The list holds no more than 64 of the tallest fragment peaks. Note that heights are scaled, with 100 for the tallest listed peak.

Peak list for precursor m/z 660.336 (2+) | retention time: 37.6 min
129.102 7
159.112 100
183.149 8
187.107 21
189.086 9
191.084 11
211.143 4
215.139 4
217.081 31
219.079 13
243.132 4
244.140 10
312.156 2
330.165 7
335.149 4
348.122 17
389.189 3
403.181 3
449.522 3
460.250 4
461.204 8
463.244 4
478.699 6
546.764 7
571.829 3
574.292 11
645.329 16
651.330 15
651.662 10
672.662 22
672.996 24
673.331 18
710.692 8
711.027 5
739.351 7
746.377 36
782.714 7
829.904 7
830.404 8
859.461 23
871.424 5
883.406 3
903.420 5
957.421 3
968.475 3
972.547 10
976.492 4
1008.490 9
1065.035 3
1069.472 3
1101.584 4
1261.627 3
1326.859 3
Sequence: SMELLTANGEVR - 0.99
Calculated mass: 1318.6551 Da; Backbone bonds with an ion: 7 of 11; Source protein: Decaprenylphosphoryl-beta-D-ribose oxidase (dprE1, A0R607); Taxon: Mycolicibacterium smegmatis; Order not shown by the fragments: S1-M2, G9-R12
Peak annotations:
a(2) 191.084
b(2) 219.079
b(3) 348.122
y(4) 460.250
b(4) 461.204
b(5) 574.292
y(6) 645.329
p-H2O²⁺ 651.330
b(7) 746.377
y(8) 859.461
y(9) 972.547
y(10) 1101.584

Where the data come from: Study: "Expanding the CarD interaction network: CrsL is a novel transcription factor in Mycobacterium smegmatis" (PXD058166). The sample material stems from Mycolicibacterium smegmatis. Sample conditions: material: cells; genotype: wild type (untagged); time: exponential phase (6 h); medium: Middlebrook 7H9 with 0.2% glycerol and 0.05% Tween 80; extract: anti-FLAG immunoprecipitation eluate. Protein digestion was performed with trypsin. Measured on Orbitrap Fusion Lumos (HCD).